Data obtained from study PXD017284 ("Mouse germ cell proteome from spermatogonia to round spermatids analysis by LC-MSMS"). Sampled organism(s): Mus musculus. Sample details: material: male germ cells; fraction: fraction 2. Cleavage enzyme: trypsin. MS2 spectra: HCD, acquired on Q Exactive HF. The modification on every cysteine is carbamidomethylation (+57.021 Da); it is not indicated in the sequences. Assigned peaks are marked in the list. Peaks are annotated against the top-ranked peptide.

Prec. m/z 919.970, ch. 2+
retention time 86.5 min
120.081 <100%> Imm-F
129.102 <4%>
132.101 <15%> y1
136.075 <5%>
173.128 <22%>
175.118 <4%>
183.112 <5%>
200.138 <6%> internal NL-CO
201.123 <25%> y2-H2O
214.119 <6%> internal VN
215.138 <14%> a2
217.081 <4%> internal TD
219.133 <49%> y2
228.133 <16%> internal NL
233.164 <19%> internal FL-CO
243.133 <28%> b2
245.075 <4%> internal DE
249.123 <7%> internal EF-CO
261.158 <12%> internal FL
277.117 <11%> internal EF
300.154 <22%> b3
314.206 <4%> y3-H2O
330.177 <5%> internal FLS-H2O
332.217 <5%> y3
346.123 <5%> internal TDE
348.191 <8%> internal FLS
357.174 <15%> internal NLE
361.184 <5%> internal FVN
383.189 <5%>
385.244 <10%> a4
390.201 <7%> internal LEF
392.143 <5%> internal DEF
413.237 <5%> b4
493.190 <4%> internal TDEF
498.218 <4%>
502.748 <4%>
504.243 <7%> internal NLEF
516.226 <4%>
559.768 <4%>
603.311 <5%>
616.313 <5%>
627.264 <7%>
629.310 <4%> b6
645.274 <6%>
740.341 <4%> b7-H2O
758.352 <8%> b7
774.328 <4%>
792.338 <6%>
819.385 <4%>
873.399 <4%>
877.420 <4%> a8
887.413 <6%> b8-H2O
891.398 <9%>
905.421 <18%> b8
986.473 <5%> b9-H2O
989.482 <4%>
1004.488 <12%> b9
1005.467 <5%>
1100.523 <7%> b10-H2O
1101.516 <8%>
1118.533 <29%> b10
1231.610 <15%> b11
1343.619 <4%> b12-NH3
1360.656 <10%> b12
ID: IEGLTDEFVNLEFLSL
Match confidence: confident
Formula: C85H131N17O28
Monoisotopic mass: 1837.9349 Da
Backbone bonds with an ion: 13 of 15
Source protein: Acidic leucine-rich nuclear phosphoprotein 32 family member B (Anp32b, Q9EST5)
Location: 34-49
Species: Mus musculus
Measured neutral mass: 1837.925 Da
Termini: one end was not made by the enzyme
Residues whose order the peaks leave open: I1-E2, T5-D6